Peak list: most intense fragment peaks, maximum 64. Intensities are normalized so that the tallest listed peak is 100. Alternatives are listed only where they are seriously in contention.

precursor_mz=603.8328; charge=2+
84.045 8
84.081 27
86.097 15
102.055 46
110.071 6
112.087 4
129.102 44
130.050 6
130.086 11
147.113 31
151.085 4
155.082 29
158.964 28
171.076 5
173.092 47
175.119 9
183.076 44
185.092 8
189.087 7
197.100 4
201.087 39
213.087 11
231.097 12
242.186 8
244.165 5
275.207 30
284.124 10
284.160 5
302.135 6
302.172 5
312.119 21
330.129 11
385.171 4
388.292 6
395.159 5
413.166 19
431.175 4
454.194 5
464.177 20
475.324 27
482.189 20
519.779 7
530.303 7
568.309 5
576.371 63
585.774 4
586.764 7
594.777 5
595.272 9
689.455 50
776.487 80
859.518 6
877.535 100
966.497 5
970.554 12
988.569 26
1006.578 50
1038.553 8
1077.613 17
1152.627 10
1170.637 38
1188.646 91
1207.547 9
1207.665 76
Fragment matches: 84.045 [E-H2O immonium], 84.081 [K-NH3 immonium], 86.097 [L/I immonium], 102.055 [a1], 129.102 [y1-H2O], 130.086 [y1-NH3], 147.113 [y1], 171.076 [int TS-H2O], 173.092 [a2], 183.076 [b2-H2O], 189.087 [int TS], 201.087 [b2], 213.087 [int ET-H2O], 231.097 [int ET], 242.186 [int IK], 275.207 [y2], 284.160 [int TSL-H2O], 302.135 [a3], 302.172 [int TSL], 312.119 [b3-H2O], 330.129 [b3], 388.292 [y3], 413.166 [b4-H2O], 431.175 [b4], 475.324 [y4], 530.303 [y10-H2O^2], 576.371 [y5], 689.455 [y6], 776.487 [y7], 859.518 [y8-H2O], 877.535 [y8], 988.569 [y9-H2O], 1006.578 [y9], 1077.613 [y10]
Proposed peptides:
#1 EAETSLTSIKK (confidence 99%)
Mass error: +0.6 ppm
Matched intensity: 66%
Source protein: Uncharacterized protein (NVIE_018270, A0A060HSE2)
Residues whose order the peaks leave open: none

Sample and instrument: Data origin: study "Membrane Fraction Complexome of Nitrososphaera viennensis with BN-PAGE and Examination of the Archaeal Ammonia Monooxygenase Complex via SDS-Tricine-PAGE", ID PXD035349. The specimen is from Nitrososphaera viennensis EN76. Digestion of the proteins employed trypsin. Data acquired on Q Exactive HF. Fragment m/z values are singly charged equivalents where a charge could be assigned, and as recorded otherwise.